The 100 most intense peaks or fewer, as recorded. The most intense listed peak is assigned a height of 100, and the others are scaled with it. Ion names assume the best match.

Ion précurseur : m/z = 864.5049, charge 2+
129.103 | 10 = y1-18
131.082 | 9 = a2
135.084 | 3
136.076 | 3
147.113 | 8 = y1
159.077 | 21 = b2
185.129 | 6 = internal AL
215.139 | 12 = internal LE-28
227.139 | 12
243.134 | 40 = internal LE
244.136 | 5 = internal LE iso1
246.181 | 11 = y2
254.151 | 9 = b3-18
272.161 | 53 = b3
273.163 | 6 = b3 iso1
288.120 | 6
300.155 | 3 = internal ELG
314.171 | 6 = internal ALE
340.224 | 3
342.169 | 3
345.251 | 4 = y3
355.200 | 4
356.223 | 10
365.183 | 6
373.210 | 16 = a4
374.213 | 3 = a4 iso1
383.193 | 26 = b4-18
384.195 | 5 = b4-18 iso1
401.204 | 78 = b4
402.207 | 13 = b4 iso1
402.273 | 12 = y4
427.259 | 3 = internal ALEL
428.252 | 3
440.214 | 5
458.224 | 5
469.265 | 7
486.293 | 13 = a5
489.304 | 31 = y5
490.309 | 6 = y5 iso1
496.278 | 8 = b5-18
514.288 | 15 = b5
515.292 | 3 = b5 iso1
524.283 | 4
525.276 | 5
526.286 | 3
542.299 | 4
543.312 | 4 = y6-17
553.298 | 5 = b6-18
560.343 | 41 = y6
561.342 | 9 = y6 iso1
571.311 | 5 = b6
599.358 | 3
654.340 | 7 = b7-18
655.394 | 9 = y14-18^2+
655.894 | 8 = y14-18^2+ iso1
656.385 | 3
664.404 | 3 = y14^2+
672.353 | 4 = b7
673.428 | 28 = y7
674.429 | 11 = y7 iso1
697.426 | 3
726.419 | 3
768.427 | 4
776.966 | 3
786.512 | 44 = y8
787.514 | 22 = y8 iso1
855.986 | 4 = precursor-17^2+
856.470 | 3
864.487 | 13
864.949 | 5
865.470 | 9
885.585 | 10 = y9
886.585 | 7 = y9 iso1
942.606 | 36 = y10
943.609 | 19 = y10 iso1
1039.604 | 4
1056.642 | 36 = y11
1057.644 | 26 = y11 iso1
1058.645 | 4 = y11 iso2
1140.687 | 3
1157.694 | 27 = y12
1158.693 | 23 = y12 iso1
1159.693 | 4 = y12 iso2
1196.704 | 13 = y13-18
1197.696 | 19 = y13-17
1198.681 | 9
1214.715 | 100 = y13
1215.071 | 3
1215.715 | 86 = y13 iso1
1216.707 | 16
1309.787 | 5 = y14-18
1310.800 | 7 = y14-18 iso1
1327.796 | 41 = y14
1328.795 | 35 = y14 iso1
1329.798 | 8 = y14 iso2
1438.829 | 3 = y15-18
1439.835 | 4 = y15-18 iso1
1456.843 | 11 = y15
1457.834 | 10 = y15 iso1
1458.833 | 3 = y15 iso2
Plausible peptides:
* SALELGTNGVLLASGVVK (99%)
Mods: none
Molecular formula: C76H134N20O25
Calculated mass: 1726.9829 Da
Share of listed intensity explained: 87%
Taxon: Methanococcus maripaludis
Observed mass: 1726.995 Da
Order taken from the database: S1-A2

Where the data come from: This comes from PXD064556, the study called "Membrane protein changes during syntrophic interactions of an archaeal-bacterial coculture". Species in the dataset: Nitratidesulfovibrio vulgaris str. Hildenborough and Methanococcus maripaludis S2. Recorded for this sample: treatment: monoculture; material: whole cells; medium: CCMA medium, anaerobic, 37 °C; time: stationary phase. Digestion protease: trypsin. The peptide ions were fragmented by HCD; the mass spectrometer was Orbitrap Exploris 480.